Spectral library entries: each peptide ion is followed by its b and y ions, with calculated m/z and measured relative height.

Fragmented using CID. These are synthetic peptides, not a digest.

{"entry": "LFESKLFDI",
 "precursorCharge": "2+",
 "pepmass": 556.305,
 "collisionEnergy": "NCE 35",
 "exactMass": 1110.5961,
 "x": [247.129, 261.160, 361.708, 390.202, 394.197, 426.229, 433.245, 477.234, 490.758, 499.763, 507.281, 605.329, 635.376, 718.413, 722.408, 851.451, 865.482, 980.509, 998.519],
 "rel_int": [1000, 5000, 300, 800, 500, 400, 600, 2300, 3101, 1200, 600, 300, 400, 300, 2800, 10000, 1899, 1200, 700],
 "label": ["y2", "b2", "y6(2+)", "b3", "y3", "y7(2+)", "b7(2+)", "b4", "b8(2+)", "y8(2+)", "y4", "b5", "y5", "b6", "y6", "y7", "b7", "b8", "y8"]}

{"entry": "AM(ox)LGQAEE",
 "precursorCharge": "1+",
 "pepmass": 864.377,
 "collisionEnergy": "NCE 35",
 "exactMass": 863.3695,
 "x": [332.164, 348.140, 389.185, 476.199, 517.244, 533.220, 588.281, 646.304, 717.324, 793.340],
 "rel_int": [300, 200, 200, 600, 3000, 1200, 5801, 8101, 10000, 200],
 "label": ["b3", "y3", "b4", "y4", "b5", "y5", "b6", "y6", "b7", "y7"]}

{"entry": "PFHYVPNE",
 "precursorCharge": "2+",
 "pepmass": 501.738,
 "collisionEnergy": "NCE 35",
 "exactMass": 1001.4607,
 "x": [245.128, 262.103, 359.156, 371.190, 379.677, 382.187, 428.211, 453.211, 458.225, 545.251, 621.288, 644.319, 741.372, 855.415],
 "rel_int": [200, 600, 7300, 400, 100, 600, 1300, 100, 1100, 1300, 200, 10000, 500, 900],
 "label": ["b2", "y2", "y3", "b6(2+)", "y6(2+)", "b3", "b7(2+)", "y7(2+)", "y4", "b4", "y5", "b5", "b6", "b7"]}

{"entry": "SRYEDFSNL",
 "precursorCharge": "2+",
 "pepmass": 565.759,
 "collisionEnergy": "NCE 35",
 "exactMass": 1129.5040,
 "x": [244.140, 246.145, 333.177, 399.674, 407.204, 443.190, 480.245, 500.212, 522.243, 536.246, 595.272, 651.273, 724.315, 798.342, 885.374, 887.378, 999.417],
 "rel_int": [700, 2000, 2600, 700, 400, 1100, 2000, 10000, 200, 2300, 1000, 2700, 200, 7100, 5601, 1200, 4600],
 "label": ["b2", "y2", "y3", "b6(2+)", "b3", "b7(2+)", "y4", "b8(2+)", "y8(2+)", "b4", "y5", "b5", "y6", "b6", "b7", "y7", "b8"]}

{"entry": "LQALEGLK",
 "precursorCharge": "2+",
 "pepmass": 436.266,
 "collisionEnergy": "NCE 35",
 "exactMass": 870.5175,
 "x": [147.113, 242.150, 313.187, 317.218, 379.724, 426.271, 446.261, 555.314, 559.345, 630.382, 725.419, 758.441],
 "rel_int": [200, 4099, 800, 400, 700, 500, 300, 100, 1200, 10000, 300, 700],
 "label": ["y1", "b2", "b3", "y3", "y7(2+)", "b4", "y4", "b5", "y5", "y6", "b7", "y7"]}

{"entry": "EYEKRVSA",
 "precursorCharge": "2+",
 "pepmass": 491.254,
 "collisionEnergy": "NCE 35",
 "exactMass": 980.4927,
 "x": [177.087, 276.155, 280.679, 293.113, 345.201, 353.680, 403.214, 422.156, 426.732, 432.257, 446.730, 560.352, 689.394, 706.352, 805.420],
 "rel_int": [975, 975, 3660, 975, 732, 488, 1464, 975, 10000, 4146, 7075, 6099, 4146, 488, 975],
 "label": ["y2", "y3", "y5(2+)", "b2", "y6(2+)", "b5(2+)", "b6(2+)", "b3", "y7(2+)", "y4", "b7(2+)", "y5", "y6", "b5", "b6"]}

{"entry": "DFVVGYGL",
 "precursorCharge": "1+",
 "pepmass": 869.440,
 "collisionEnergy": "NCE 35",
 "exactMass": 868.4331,
 "x": [263.103, 352.187, 362.171, 409.208, 461.239, 508.277, 518.261, 607.345, 681.324, 738.346, 754.413],
 "rel_int": [200, 200, 800, 400, 1100, 2400, 1300, 700, 10000, 3301, 200],
 "label": ["b2", "y3", "b3", "y4", "b4", "y5", "b5", "y6", "b6", "b7", "y7"]}

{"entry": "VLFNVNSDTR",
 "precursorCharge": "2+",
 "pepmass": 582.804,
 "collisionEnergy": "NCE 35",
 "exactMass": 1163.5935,
 "x": [213.160, 276.167, 360.228, 391.194, 474.271, 476.728, 478.226, 533.270, 573.340, 592.269, 687.382, 691.337, 774.414, 805.380, 889.441, 952.448, 1065.532],
 "rel_int": [1100, 1400, 400, 300, 1000, 4500, 800, 1200, 10000, 4099, 100, 1200, 200, 1500, 1100, 3401, 100],
 "label": ["b2", "y2", "b3", "y3", "b4", "y8(2+)", "y4", "y9(2+)", "b5", "y5", "b6", "y6", "b7", "y7", "b8", "y8", "y9"]}

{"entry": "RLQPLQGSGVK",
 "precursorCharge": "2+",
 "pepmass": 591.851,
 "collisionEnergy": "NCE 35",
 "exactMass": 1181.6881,
 "x": [246.181, 270.192, 303.203, 304.698, 368.727, 390.235, 397.238, 398.251, 440.754, 447.256, 469.264, 495.304, 513.801, 518.799, 575.315, 608.388, 688.399, 736.446, 785.452, 793.468, 880.500, 913.510, 937.521, 1026.594, 1036.590],
 "rel_int": [600, 600, 1400, 400, 600, 1100, 1000, 8198, 400, 3401, 800, 600, 100, 500, 1000, 3701, 300, 6401, 5698, 1899, 2300, 200, 7900, 900, 10000],
 "label": ["y2", "b2", "y3", "b5(2+)", "b6(2+)", "y4", "b7(2+)", "b3", "b8(2+)", "y5", "b9(2+)", "b4", "y10(2+)", "b10(2+)", "y6", "b5", "y7", "b6", "y8", "b7", "b8", "y9", "b9", "y10", "b10"]}

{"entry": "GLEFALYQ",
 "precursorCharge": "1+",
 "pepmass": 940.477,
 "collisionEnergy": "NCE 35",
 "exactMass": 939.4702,
 "x": [423.224, 494.261, 518.261, 631.345, 641.329, 770.372, 794.408],
 "rel_int": [100, 200, 800, 3701, 500, 200, 10000],
 "label": ["y3", "y4", "b5", "b6", "y5", "y6", "b7"]}

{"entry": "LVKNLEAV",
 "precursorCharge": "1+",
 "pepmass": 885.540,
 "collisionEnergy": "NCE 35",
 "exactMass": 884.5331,
 "x": [341.255, 455.298, 545.293, 568.382, 673.388, 697.424, 768.461, 772.456],
 "rel_int": [400, 1400, 300, 3201, 3999, 7202, 10000, 200],
 "label": ["b3", "b4", "y5", "b5", "y6", "b6", "b7", "y7"]}

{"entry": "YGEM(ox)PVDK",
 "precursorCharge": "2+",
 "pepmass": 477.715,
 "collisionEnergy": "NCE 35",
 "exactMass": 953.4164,
 "x": [147.113, 221.092, 262.140, 350.135, 361.208, 367.673, 396.184, 458.261, 497.170, 594.223, 605.296, 693.291, 734.339, 791.360, 808.318],
 "rel_int": [600, 3999, 2600, 2800, 200, 1200, 600, 9102, 4700, 200, 5898, 1899, 7798, 10000, 2400],
 "label": ["y1", "b2", "y2", "b3", "y3", "y6(2+)", "y7(2+)", "y4", "b4", "b5", "y5", "b6", "y6", "y7", "b7"]}

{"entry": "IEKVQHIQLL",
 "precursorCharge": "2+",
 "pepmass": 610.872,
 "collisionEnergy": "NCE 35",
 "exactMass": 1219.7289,
 "x": [243.134, 245.186, 312.197, 368.211, 371.229, 373.245, 424.753, 425.761, 470.297, 486.329, 488.782, 489.808, 545.324, 554.330, 598.356, 623.388, 735.415, 751.446, 848.499, 850.515, 976.557, 978.609, 1089.641, 1107.652],
 "rel_int": [1000, 1000, 200, 100, 600, 900, 2200, 200, 1801, 900, 4700, 4199, 10000, 3401, 2000, 2700, 2700, 1400, 5000, 2000, 3101, 1500, 200, 200],
 "label": ["b2", "y2", "y5(2+)", "b6(2+)", "b3", "y3", "b7(2+)", "y7(2+)", "b4", "y4", "b8(2+)", "y8(2+)", "b9(2+)", "y9(2+)", "b5", "y5", "b6", "y6", "b7", "y7", "b8", "y8", "b9", "y9"]}

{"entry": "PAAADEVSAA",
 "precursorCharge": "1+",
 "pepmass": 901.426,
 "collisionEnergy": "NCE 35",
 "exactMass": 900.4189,
 "x": [311.171, 426.198, 476.235, 555.241, 591.262, 654.309, 662.299, 733.336, 741.341, 804.373, 812.378],
 "rel_int": [600, 4299, 100, 3799, 100, 10000, 300, 600, 5298, 200, 9302],
 "label": ["b4", "b5", "y5", "b6", "y6", "b7", "y7", "y8", "b8", "y9", "b9"]}